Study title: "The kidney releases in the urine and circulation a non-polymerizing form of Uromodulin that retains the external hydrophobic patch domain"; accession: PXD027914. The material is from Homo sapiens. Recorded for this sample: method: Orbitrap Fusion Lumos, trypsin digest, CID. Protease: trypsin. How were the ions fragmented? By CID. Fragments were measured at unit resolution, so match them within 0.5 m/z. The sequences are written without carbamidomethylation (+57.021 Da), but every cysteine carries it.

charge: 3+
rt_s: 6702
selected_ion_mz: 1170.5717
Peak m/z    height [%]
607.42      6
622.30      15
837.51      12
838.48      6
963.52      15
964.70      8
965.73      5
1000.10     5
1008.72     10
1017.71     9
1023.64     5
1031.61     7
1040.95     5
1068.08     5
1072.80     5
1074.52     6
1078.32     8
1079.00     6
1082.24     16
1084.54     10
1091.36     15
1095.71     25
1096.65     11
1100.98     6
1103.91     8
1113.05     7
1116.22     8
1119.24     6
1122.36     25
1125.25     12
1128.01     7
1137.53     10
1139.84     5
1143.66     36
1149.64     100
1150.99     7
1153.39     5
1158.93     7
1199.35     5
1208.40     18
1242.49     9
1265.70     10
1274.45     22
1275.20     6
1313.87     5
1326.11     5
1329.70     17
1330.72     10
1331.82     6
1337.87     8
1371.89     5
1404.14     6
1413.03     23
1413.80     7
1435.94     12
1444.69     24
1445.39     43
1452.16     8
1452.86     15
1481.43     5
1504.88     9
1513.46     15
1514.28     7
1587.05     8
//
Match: HSLFHPEDTGQVFQVSHSFPHPLYDM[Oxidation]SLLK - very likely, 90%
Error: +1.7 ppm
Intensity explained: 34%
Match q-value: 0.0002
Source protein: Prostate-specific antigen (KLK3, P07288)
Residues: 78-107
Taxon: Homo sapiens
Residues whose order the peaks leave open: S2-L3, P6-D8, T9-F19, P22-D25, M26-L28, L29-K30
Assigned peaks: y5 607.42, b5 622.30, b8 963.52, b8 13C 964.70, b18 2+ or b26 3+ 1017.71, b28 3+ 1084.54, b19 2+ 1091.36, y9 1095.71, y9 13C 1096.65, y29 3+ 1125.25, b20 2+ 1139.84, b21 2+ 1208.40, y22 2+ 1274.45, y11 1329.70, y11 13C 1330.72, y25-H2O 2+ 1435.94, y25 2+ 1444.69, b25 2+ 1452.16, y26 2+ 1513.46, y27 2+ 1587.05